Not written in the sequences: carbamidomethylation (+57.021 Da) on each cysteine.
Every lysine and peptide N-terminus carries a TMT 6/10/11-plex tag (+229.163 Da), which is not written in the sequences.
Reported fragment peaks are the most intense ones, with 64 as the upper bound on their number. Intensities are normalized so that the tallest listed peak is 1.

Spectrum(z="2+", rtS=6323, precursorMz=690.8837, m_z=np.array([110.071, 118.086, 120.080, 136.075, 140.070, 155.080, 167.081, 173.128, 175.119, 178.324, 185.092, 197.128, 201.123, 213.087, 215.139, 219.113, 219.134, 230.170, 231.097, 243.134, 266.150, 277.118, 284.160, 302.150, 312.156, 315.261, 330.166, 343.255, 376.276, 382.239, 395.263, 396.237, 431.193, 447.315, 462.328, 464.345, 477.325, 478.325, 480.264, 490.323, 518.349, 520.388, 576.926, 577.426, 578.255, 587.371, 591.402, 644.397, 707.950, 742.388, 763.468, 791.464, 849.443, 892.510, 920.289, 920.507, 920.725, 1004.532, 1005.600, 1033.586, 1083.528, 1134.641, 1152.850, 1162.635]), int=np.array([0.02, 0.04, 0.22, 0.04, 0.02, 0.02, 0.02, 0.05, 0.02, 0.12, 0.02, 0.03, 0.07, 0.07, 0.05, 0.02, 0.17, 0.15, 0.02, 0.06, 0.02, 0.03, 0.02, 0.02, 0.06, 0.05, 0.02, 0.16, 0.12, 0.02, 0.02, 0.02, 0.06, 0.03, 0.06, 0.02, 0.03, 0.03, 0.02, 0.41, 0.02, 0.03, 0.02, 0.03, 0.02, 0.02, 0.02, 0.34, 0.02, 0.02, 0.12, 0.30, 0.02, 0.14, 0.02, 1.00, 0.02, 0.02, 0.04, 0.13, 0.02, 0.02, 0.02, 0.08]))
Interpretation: LFPGFEIETV (almost certain)
Theoretical neutral mass: 1379.7540 Da | Error: -0.8 ppm | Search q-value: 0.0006 | Taxon: Homo sapiens | Measured neutral mass: 1379.753 Da
Identified fragments: {"118.086": "y_1", "120.080": "immonium F", "155.080": "internal PG", "201.123": "y_2-H2O", "213.087": "internal ET-H2O", "215.139": "internal EI-CO", "219.134": "y_2", "230.170": "cleaved tag", "231.097": "internal ET", "243.134": "internal EI", "277.118": "internal FE", "302.150": "internal FPG", "315.261": "a_1", "330.166": "y_3-H2O", "343.255": "b_1", "431.193": "internal PGFE", "462.328": "a_2", "490.323": "b_2", "587.371": "b_3", "644.397": "b_4", "763.468": "a_5", "791.464": "b_5", "892.510": "a_6", "920.507": "b_6", "1005.600": "a_7", "1033.586": "b_7", "1134.641": "a_8", "1162.635": "b_8"}

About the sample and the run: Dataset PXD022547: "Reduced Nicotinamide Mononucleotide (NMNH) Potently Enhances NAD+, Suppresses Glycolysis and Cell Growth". The origin of the sample is Homo sapiens. Recorded for this sample: material: cultured cells. The protease used was trypsin. Which instrument and fragmentation? Orbitrap Fusion Lumos and HCD.